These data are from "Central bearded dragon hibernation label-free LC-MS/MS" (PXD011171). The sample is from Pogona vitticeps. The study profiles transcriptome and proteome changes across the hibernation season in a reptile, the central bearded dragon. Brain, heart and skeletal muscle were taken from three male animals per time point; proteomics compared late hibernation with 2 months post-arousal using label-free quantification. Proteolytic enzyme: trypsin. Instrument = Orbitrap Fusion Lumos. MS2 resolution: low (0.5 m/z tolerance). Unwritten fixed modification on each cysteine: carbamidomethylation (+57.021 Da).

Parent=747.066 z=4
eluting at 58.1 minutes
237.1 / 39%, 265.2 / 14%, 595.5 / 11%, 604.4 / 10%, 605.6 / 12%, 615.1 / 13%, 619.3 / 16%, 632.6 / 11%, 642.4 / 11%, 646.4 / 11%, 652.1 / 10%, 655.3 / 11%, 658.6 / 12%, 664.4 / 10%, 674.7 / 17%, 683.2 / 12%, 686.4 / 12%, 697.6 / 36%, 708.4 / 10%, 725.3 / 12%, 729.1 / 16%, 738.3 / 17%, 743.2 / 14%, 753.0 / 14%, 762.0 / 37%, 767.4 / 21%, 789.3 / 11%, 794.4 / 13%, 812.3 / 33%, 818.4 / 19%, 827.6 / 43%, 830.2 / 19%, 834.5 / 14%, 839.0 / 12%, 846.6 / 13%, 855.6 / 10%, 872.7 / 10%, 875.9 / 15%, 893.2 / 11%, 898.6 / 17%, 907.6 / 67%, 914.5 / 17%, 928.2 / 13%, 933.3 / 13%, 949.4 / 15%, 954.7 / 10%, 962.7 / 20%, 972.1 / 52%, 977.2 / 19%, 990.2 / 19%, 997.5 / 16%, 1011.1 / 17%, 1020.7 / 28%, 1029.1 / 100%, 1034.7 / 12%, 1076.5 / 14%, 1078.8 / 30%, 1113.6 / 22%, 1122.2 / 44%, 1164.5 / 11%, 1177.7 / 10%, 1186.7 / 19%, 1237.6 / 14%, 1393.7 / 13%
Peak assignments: a(2) 237.1, b(2) 265.2, y(14)^3 605.6, y(9)^2 619.3, y(5) 655.3, y(16)^3 686.4, y(11)^2 697.6, b(6)-H2O 725.3, b(6) 743.2, y(12)^2 762.0, b(7)-H2O 812.3, y(6) 818.4, y(13)^2 827.6, b(7) 830.2, y(14)^2 907.6, y(7) 949.4, b(16)^2 954.7, y(15)^2 972.1, y(16)^2 1029.1, y(17)^2 1078.8, y(18)^2 1122.2, y(19)^2 1186.7, y(9) 1237.6, y(11) 1393.7
Candidate sequences:
* TYADYESVNECMEGVCKMYEEHLK: confident, 99%
Modified residues: only the fixed ones; Calculated monoisotopic mass: 2984.2337 Da; Matched intensity: 55%; Bonds covered: 15 of 23; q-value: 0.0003; Protein: Enhancer of rudimentary homolog (ERH, A0A6J0T6I7); Location: 18-41; Order not shown by the fragments: T1-Y2, A3-Y5, G14-V15, E20-K24